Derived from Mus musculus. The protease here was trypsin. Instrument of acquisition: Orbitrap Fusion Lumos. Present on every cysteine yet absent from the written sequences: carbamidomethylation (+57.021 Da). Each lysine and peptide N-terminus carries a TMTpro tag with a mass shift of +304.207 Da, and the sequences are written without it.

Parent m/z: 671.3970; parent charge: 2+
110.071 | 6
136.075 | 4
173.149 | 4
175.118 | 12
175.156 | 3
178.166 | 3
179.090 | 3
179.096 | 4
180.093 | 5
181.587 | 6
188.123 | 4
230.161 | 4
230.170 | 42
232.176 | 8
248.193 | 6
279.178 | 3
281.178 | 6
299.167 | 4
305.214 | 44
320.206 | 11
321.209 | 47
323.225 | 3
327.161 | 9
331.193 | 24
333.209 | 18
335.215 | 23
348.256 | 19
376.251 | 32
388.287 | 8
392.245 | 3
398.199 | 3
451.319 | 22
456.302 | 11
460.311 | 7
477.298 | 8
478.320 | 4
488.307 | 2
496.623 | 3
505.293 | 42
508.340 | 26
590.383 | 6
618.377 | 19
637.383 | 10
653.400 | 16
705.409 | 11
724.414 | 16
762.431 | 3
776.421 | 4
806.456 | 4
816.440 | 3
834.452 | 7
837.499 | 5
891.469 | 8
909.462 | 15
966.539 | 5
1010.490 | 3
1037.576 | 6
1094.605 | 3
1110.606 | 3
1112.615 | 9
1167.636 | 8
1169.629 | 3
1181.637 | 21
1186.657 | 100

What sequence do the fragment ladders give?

In neutral form, the 2+ precursor at m/z 671.3970 has a mass of 1340.779 Da.

With water plus a proton (19.018) as the starting point, the y ladder from the C-terminus reads:
y1 451.319: +432.301 = K(+304.21)
y2 508.340: +57.021 = G
y3 637.383: +129.043 = E
y4 724.414: +87.031 = S
y5 837.499: +113.085 = L/I
y6 966.539: +129.040 = E
Intact peptide (MH+) less the final y ion: 375.25 = A with the terminal +304.21

b-ion ladder, read starting at the N-terminus, from a single proton (1.007):
b1 376.251: +375.244 = A with the terminal +304.21
b2 505.293: +129.042 = E
b3 618.377: +113.084 = L/I
b4 705.409: +87.032 = S
b5 834.452: +129.043 = E
b6 891.469: +57.017 = G
The whole peptide (MH+ - H2O) lies 432.31 above the last b ion, matching K(+304.21)

Peptide matched to the spectrum: AELSEGK, computed mass 1340.780 Da. Caveat: nothing in these steps tells L from I.

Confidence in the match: near certain
Ions assigned: 451.32: y1 | 508.34: y2 | 637.38: y3 | 724.41: y4 | 837.50: y5 | 966.54: y6 | 376.25: b1 | 505.29: b2 | 618.38: b3 | 705.41: b4 | 834.45: b5 | 891.47: b6 | 816.44: b5-H2O | 348.26: a1 | 477.30: a2 | 590.38: a3 | 806.46: a5 | 305.21: whole tag